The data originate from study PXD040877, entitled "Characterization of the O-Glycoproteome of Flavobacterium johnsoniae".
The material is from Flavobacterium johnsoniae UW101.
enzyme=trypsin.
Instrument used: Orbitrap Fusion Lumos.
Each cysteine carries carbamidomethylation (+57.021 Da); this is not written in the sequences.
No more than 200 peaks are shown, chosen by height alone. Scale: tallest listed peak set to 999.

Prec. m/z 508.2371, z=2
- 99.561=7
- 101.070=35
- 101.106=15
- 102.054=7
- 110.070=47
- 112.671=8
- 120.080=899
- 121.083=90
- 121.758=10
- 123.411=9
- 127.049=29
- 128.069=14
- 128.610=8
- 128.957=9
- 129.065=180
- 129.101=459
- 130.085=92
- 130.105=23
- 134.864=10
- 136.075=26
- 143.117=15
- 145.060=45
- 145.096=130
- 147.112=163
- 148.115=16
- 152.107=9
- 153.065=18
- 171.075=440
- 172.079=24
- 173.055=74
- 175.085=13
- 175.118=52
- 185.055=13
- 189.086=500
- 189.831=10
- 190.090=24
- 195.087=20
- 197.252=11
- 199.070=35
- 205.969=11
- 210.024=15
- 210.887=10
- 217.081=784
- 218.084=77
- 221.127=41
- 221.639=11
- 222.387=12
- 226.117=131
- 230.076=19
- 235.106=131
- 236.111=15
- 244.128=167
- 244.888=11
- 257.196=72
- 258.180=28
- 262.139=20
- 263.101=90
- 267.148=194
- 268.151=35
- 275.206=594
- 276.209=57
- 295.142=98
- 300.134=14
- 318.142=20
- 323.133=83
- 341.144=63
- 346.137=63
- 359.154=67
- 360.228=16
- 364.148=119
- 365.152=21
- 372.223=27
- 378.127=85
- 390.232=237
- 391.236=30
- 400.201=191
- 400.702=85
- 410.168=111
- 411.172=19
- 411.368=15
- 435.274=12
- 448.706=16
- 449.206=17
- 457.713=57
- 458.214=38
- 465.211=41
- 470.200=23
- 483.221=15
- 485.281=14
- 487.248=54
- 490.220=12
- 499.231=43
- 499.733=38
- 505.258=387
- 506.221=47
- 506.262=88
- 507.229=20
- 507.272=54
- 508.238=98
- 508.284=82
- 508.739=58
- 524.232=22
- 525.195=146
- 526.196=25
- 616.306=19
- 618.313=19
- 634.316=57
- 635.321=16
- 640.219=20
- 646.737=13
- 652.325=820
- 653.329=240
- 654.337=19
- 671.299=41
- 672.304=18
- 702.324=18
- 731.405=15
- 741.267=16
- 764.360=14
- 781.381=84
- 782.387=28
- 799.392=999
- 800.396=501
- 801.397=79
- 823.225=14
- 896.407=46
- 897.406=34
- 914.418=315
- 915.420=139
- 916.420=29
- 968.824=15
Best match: TDFFDDKK, 99%
Modifications: none; Mass error: -6.1 ppm; Share of listed intensity explained: 82%; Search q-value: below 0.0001; Protein match: AAA ATPase, central domain protein (Fjoh_3059, A5FFF0); Taxon: Flavobacterium johnsoniae; Residues the ladder does not order: none
Annotated peaks: y1+ (147.112), y2+ (275.206), y3+ (390.232), y4+ (505.258), y5+ (652.325), y6+ (799.392), y6++ (400.201), y7+ (914.418), y7++ (457.713), b2+ (217.081), b3+ (364.148), b6+ (741.267), y1-H2O+ (129.101), y1-NH3+ (130.085), y2-H2O+ (257.196), y2-NH3+ (258.180), y3-H2O+ (372.223), y4-H2O+ (487.248), y4-H2O++ (244.128), y5-H2O+ (634.316), y6-H2O+ (781.381), y7-H2O+ (896.407), y7-H2O++ (448.706), b2-H2O+ (199.070), b3-H2O+ (346.137), a2+ (189.086), parent-H2O++ (499.231), parent++ (508.238), int. DF-CO (235.106), int. DF (263.101), int. FF-CO (267.148), int. FF (295.142), int. DDK (359.154), int. FDD (378.127), int. DFF (410.168), int. FDDK (506.221), int. DFFD (525.195), imm. K (101.106), imm. F (120.080), imm. F M+1 (121.083), y1-H2O+ M+1 (130.105), y1+ M+1 (148.115), a2+ M+1 (190.090), b2+ M+1 (218.084), int. DF-CO M+1 (236.111), int. FF-CO M+1 (268.151), y2+ M+1 (276.209), b3+ M+1 (365.152), y3+ M+1 (391.236), y6++ M+1 (400.702), int. DFF M+1 (411.172), y7-H2O++ M+1 (449.206), y7++ M+1 (458.214), parent-H2O++ M+1 (499.733), y4+ M+1 (506.262), parent++ M+1 (508.739), int. DFFD M+1 (526.196), y5-H2O+ M+1 (635.321), y5+ M+1 (653.329), y5+ M+2 (654.337), y6-H2O+ M+1 (782.387), y6+ M+1 (800.396), y6+ M+2 (801.397), y7-H2O+ M+1 (897.406), y7+ M+1 (915.420), y7+ M+2 (916.420)